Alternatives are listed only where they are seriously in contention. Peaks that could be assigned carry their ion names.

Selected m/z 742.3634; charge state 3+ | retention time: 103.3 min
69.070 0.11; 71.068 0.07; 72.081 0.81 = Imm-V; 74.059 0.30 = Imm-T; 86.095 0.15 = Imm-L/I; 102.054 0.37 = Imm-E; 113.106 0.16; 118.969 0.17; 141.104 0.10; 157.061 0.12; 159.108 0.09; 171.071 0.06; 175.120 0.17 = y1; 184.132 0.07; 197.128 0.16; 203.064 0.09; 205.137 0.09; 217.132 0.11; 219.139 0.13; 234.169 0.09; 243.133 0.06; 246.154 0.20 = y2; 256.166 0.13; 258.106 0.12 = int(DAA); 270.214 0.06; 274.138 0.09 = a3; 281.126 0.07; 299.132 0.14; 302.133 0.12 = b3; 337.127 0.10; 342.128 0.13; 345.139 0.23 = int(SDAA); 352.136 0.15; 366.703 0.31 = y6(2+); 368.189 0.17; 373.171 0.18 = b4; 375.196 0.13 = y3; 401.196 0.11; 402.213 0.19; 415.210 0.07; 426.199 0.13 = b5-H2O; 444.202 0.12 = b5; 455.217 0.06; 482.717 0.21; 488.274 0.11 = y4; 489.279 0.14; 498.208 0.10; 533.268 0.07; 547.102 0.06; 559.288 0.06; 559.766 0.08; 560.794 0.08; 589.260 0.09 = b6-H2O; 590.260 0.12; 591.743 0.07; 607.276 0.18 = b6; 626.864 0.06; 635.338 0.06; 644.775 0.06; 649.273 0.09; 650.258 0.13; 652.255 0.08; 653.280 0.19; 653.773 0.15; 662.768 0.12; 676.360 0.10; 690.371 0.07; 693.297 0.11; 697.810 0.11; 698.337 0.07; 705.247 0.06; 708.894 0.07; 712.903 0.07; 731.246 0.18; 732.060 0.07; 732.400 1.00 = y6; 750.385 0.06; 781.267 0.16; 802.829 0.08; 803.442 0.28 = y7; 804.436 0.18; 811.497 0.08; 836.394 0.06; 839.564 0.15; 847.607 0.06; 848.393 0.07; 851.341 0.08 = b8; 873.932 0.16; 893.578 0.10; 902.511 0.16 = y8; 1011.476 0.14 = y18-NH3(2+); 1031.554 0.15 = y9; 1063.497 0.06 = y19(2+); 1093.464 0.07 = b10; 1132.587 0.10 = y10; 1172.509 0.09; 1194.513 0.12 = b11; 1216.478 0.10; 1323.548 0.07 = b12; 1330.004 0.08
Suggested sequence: VSDAAYDELETEVAPFLEAR
Conf.: 0.90
Error: +6.7 ppm
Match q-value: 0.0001
Organism: Haloferax mediterranei
Measured neutral mass: 2224.068 Da
Order taken from the database: S2-D3, D7-E8, L9-E10, P15-F16

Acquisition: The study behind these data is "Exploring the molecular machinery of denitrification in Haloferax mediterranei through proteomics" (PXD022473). The sample under study is from Haloferax mediterranei ATCC 33500. Experimental condition: strain: R-4 (ATCC 33500); material: membrane fraction (detergent micelles); genotype: wild type; treatment: anaerobic with 50 mM nitrate (denitrifying); time: 6 days anaerobic incubation; medium: 20% salt water with 0.5% yeast extract; extract: Triton X-100 solubilised membrane proteins; method: reversed-phase peptide LC, positive ESI QTOF, Auto MS/MS. The proteins were cleaved with trypsin. Acquired with CID fragmentation.